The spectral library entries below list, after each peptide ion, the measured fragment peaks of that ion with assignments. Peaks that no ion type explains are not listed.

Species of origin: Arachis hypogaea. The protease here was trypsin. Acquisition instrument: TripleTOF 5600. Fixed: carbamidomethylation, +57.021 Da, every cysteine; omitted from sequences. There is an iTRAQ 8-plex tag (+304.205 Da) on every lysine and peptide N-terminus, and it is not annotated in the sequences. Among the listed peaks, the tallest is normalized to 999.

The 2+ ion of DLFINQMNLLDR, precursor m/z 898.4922
175.122 72 y1
305.212 17 cleaved tag
420.239 146 b1
533.326 54 b2
630.356 15 y5
652.385 17 a3
680.371 28 y11-NH3(2+)
680.395 35 b3
793.466 15 b4
889.484 28 parent-H2O(2+)
889.972 21 parent-NH3(2+)
907.515 19 b5
1003.485 12 y8
1035.582 13 b6
1116.580 17 y9
1263.631 19 b8-NH3
1263.658 24 y10
1376.706 14 b9-NH3
1376.738 60 y11
1489.797 15 b10-NH3
1795.973 999 parent
Confidence: 0.99